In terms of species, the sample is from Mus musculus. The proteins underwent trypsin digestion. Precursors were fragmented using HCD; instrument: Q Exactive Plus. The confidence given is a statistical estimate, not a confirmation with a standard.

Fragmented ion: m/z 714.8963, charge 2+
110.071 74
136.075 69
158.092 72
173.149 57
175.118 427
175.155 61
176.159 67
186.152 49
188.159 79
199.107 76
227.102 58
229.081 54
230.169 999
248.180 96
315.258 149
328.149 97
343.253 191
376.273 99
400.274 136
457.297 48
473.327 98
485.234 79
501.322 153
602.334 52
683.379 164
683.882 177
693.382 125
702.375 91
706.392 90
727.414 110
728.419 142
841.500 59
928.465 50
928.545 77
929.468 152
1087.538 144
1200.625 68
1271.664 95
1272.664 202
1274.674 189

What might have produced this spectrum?
(tmt)-LGTPELSPTER [0.99]

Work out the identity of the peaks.
175.118: y1 +R; 702.375: y6; 928.465: y8 +PE; 343.253: b1 +(tmt)-L; 400.274: b2 +G; 501.322: b3 +T; 727.414: b5 +PE; 158.092: y1-NH3; 485.234: y4-NH3; 315.258: a1; 473.327: a3; 328.149: internal TPE; 230.169: whole tag

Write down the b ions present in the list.
b1, b2, b3 and b5.

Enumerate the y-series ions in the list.
y1, y6 and y8.

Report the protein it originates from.
Acetyl-CoA carboxylase 1 (Acaca, Q5SWU9), residues 2150 to 2160.